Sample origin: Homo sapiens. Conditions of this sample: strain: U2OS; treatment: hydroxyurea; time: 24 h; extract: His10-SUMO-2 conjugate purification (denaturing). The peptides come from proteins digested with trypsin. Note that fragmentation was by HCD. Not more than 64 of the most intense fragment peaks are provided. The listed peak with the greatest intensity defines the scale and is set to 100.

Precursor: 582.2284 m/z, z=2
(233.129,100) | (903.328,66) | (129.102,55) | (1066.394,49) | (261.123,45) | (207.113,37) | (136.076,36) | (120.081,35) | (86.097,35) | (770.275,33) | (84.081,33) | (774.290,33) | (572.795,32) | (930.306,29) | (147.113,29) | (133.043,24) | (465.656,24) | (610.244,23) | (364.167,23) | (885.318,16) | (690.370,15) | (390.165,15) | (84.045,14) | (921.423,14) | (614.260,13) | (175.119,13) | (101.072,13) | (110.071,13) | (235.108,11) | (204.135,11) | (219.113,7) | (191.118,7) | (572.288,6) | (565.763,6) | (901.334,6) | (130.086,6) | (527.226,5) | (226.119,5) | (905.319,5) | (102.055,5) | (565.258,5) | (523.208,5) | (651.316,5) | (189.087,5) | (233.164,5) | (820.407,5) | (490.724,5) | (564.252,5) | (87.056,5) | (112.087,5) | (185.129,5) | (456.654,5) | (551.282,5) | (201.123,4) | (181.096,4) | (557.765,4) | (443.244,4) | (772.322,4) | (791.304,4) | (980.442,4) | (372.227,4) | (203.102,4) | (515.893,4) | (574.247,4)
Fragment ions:
| m/z | ion |
|---|---|
| 147.11 | y1 |
| 204.14 | y2 |
| 364.17 | y3 |
| 527.23 | y4 |
| 614.26 | y5 |
| 774.29 | y6 |
| 903.33 | y7 |
| 1066.39 | y8 |
| 261.12 | b2 |
| 390.17 | b3 |
| 129.10 | y1-H2O |
| 130.09 | y1-NH3 |
| 885.32 | y7-H2O |
| 233.13 | a2 |
| 84.05 | Imm-E-H2O |
| 84.08 | Imm-K-NH3 |
| 102.06 | Imm-E |
| 133.04 | Imm-C(cam) |
| 136.08 | Imm-Y |
Top hit: PYEC[+57.0215]SYC[+57.0215]GK (very high, 99%)
Error: -0.1 ppm | Share of listed intensity explained: 55% | Order taken from the database: none